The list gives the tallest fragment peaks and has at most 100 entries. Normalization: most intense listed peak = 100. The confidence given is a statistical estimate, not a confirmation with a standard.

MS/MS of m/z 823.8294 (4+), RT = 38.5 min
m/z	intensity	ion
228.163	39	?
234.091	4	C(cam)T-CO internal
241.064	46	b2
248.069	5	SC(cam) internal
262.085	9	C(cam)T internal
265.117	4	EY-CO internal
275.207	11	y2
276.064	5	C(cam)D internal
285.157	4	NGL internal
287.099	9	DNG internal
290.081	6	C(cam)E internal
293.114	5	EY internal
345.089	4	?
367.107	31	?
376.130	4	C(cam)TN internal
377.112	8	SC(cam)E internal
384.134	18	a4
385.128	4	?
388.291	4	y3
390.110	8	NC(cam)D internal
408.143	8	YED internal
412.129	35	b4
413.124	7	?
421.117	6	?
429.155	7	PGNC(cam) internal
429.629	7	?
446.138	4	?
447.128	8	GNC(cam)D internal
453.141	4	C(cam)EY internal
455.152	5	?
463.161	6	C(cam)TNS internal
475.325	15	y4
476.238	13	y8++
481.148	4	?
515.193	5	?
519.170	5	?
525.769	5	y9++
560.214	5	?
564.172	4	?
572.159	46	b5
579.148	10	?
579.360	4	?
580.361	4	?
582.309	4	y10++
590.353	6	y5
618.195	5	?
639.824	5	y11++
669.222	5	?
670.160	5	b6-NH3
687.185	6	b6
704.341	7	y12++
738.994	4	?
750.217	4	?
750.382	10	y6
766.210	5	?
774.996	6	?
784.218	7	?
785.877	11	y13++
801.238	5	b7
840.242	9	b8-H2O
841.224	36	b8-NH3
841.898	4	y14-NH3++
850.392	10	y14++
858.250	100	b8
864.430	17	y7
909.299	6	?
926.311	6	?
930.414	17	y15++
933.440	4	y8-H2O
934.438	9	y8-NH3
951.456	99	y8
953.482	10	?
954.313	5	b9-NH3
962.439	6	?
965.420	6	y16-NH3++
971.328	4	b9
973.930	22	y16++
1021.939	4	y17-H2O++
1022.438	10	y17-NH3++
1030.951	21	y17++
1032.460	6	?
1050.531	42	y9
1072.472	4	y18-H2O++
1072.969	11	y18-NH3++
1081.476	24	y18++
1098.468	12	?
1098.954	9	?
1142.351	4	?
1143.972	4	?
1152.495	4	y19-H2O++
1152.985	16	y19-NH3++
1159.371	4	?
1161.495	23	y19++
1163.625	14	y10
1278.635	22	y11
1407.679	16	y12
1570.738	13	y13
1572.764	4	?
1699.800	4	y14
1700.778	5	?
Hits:
1. C(pyrocam)PGNC(cam)DNGLC(cam)TNSC(cam)EYEDLVSNC(cam)DSLKK 75%

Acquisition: Sample source (organism): Equus caballus. Protease for the digest: trypsin. Spectra from Q Exactive HF, fragmentation method HCD.